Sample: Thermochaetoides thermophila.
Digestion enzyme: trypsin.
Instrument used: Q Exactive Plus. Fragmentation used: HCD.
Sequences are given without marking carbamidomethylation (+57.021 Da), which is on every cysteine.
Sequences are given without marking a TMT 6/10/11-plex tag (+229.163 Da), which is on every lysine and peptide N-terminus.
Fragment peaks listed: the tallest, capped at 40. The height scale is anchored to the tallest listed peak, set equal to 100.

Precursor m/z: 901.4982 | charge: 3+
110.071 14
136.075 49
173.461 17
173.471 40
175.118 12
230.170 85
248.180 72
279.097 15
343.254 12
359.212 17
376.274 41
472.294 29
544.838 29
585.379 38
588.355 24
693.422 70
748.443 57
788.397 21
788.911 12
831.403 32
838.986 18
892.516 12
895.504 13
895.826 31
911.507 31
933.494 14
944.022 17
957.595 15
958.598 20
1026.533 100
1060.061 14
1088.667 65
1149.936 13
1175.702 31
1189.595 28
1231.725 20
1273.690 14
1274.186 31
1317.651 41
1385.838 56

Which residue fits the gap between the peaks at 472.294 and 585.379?
They sit 113.085 apart, and that matches leucine or isoleucine (L/I) (residue mass 113.084).

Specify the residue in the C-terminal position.
K (lysine).

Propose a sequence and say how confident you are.
1) ELLYYDYQPLSPEKEK | firm

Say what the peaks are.
136.075 (imm(Y)) | 230.170 (tag ion) | 279.097 (int(YD)) | 359.212 (b1) | 376.274 (y1) | 472.294 (b2) | 544.838 (y5 2+) | 585.379 (b3) | 588.355 (y6 2+) | 693.422 (y8 2+) | 748.443 (b4) | 838.986 (y10 2+) | 895.826 (precursor-NH3 3+) | 911.507 (b5) | 1026.533 (b6) | 1088.667 (y5) | 1175.702 (y6) | 1189.595 (b7) | 1317.651 (b8) | 1385.838 (y8)